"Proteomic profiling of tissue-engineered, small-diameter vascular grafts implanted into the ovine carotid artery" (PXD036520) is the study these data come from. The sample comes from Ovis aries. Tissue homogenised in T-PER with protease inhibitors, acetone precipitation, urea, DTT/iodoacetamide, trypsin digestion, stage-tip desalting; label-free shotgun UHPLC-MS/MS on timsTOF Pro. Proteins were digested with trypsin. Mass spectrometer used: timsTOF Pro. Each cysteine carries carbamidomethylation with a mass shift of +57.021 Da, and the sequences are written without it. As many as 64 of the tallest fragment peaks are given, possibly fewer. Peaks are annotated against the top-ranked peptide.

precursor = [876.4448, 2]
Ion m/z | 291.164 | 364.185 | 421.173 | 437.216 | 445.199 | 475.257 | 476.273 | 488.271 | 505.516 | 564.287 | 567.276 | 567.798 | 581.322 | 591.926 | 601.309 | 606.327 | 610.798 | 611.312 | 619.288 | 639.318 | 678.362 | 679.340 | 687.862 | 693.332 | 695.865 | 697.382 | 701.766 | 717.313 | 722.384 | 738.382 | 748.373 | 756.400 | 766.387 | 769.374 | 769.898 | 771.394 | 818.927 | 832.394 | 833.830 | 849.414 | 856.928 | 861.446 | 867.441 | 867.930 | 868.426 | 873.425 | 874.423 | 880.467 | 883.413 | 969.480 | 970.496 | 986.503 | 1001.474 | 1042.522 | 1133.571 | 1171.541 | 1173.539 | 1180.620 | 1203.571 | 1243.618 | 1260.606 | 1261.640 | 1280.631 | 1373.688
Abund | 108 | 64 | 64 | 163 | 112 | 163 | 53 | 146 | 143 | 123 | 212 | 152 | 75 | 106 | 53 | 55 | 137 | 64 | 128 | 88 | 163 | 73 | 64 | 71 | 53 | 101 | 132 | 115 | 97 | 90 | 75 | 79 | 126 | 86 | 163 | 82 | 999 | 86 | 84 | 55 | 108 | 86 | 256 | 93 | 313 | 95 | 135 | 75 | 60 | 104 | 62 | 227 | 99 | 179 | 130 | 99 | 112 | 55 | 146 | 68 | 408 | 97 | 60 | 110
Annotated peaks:
b4 475.257
y4-NH3 564.287
y4 581.322
b6-H2O 601.309
y9^2 610.798
y10^2 639.318
y5-NH3 693.332
y11^2 695.865
a7 738.382
b7-H2O 748.373
b7 766.387
y13^2 818.927
b8-H2O 861.446
parent-H2O^2 867.441
parent-NH3^2 867.930
y6 873.425
y7-NH3 969.480
y7 986.503
b9 1042.522
y8 1133.571
y9-NH3 1203.571
y10-NH3 1260.606
y11-NH3 1373.688
ID: DVFLGSFLYEYSRR [0.99]
PTMs: none | Molecular formula: C82H118N20O23 | Mass error: +4.1 ppm | Share of listed intensity explained: 48% | Bond coverage: 9 of 13 | Precursor neutral mass: 1750.875 Da | Stretches of unproven order: V2-F3, Y11-R14